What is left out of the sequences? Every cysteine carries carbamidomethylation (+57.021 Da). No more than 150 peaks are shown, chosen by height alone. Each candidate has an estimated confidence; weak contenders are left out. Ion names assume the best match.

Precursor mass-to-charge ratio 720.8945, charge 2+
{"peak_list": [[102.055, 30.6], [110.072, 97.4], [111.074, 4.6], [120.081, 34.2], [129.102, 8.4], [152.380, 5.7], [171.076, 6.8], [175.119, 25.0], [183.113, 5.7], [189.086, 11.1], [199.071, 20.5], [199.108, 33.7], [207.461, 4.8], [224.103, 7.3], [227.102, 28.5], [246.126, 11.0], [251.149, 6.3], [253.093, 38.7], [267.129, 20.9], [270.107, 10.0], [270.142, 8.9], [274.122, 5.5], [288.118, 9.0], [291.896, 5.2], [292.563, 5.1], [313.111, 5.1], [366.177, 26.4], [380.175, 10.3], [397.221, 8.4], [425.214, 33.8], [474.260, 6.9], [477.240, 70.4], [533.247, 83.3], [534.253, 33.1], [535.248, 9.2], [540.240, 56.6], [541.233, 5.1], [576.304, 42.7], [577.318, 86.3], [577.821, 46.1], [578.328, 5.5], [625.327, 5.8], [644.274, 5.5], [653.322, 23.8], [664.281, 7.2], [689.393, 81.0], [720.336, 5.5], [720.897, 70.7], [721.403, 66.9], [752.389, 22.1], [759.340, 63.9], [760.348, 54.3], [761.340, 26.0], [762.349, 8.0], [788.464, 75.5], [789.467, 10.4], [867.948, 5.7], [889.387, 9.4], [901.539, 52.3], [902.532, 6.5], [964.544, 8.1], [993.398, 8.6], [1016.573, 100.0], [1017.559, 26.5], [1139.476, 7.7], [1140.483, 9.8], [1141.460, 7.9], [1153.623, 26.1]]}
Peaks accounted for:
175.119  y1
477.240  y5
576.304  y6
689.393  y7
788.464  y8
901.539  y9
1016.573  y10
1153.623  y11
577.318  y11 2+
425.214  b4
540.240  b5
653.322  b6
752.389  b7
964.544  b9
270.142  b3-H2O
397.221  a4
625.327  a6
720.897  p 2+
171.076  int(ST-H2O)
189.086  int(ST)
251.149  int(IH)
253.093  int(HD)
366.177  int(IHD)
110.072  Imm-H
111.074  Imm-H isotope
577.821  y11 2+ isotope
578.328  y11 2+ 2nd isotope
721.403  p 2+ isotope
789.467  y8 isotope
Candidates, best first:
1. SSIHDIVLVGGSTR | 99%
Share of listed intensity explained: 63%
Bonds covered: 8 of 13
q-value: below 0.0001
Measured neutral mass: 1439.774 Da

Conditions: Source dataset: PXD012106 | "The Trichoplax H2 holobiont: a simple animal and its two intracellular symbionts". Sample source (organism): Trichoplax sp. H2. Conditions of this sample: material: whole animals. Proteins were digested with trypsin. Spectra were recorded on Q Exactive using HCD fragmentation.